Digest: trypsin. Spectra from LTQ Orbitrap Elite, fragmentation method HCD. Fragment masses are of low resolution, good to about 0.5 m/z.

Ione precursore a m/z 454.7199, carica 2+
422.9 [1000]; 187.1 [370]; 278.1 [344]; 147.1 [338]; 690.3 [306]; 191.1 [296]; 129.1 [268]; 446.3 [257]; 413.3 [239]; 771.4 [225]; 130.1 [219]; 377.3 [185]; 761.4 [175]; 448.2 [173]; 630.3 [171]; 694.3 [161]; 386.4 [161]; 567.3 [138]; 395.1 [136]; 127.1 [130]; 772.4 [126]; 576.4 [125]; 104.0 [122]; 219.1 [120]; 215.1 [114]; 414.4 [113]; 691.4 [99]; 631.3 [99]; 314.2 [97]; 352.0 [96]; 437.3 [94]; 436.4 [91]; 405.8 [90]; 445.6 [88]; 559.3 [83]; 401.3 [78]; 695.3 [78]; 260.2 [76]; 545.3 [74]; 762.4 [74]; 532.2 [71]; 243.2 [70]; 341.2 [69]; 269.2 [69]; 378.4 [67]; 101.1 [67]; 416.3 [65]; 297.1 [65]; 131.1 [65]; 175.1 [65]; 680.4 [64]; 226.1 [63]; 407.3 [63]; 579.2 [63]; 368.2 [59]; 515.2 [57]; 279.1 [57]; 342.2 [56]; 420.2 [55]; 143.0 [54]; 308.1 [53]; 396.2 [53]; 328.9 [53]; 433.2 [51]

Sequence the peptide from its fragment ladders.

The precursor is at m/z 454.7199, its charge is 2+, and its neutral mass is 907.425 Da.

y ladder as read from the C-terminus, with water plus a proton (19.018) as the base:
y1 147.1: +128.1 = K/Q
y2 278.1: +131.0 = M
y3 377.3: +99.2 = V
y4 448.2: +70.9 = A
y5 576.4: +128.2 = K/Q
y6 690.3: +113.9 = N
y7 761.4: +71.1 = A
Between the last y ion and the whole peptide (MH+): 147.0 = maybe F, or M(+15.99)

Take a proton (1.007) as the start and read the b series from the N-terminus:
b2 219.1: +218.1 = possibly A + F, or A + M(+15.99), or C + D, or M + S
b? 532.2: +313.1 = a gap, left open
Mass difference, last b ion to MH+ minus H2O: 358.2 = a gap, left open

The steps fix {147.0}AN(K/Q)AVM(K/Q), where a mass stands for residues that they leave open.

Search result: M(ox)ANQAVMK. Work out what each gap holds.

Gap 147.0 -> M(ox) (147.035)
Calculated mass 907.426 Da; observed 907.425 Da.

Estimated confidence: firm
Annotation:
Imm-M: 104.0
y1-H2O: 129.1
y1: 147.1
a2: 191.1
b2: 219.1
y2-H2O: 260.2
y2: 278.1
y3: 377.3
y3 isotope: 378.4
a4: 433.2
p-H2O^2+: 445.6
y4: 448.2
b5-NH3: 515.2
b5: 532.2
y5-NH3: 559.3
y5: 576.4
y6: 690.3
y6 isotope: 691.4
y7: 761.4